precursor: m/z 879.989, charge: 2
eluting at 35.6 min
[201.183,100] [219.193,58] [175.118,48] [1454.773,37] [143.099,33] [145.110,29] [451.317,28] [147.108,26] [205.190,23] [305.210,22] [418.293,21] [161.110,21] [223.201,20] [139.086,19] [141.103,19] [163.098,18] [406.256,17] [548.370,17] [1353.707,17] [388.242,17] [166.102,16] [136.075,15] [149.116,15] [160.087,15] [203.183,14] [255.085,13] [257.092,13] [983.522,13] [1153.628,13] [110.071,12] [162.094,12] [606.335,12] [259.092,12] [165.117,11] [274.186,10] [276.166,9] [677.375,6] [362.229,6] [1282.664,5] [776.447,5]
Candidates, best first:
1) [iTRAQ8plex]-TAEAVSFANLLYR	secure
Bonds covered: 6 of 12
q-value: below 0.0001
From protein: Ankyrin 1 (ANK1, A0A3Q1HA50)
Organism: Acanthochromis polyacanthus
Observed mass: 1757.963 Da
Order not shown by the fragments: S6-Y12
Assignments:
y1 175.12
whole tag 305.21
b1 406.26
y12 1353.71
immonium Y 136.08
y8 983.52
y10 1153.63
b3 606.34
b4 677.38
y11 1282.66
b5 776.45

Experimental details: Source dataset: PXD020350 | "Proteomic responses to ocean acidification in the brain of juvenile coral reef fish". Derived from Acanthochromis polyacanthus. Recorded for this sample: material: whole brain; time: juvenile, 5 weeks old; extract: protein, tryptic peptides, SCX fractionated; mixed channels: control and elevated CO2 (short-term, long-term, inter-generational) for sensitive and tolerant parental phenotypes. The digestion used trypsin. The measurements were made on Q Exactive HF.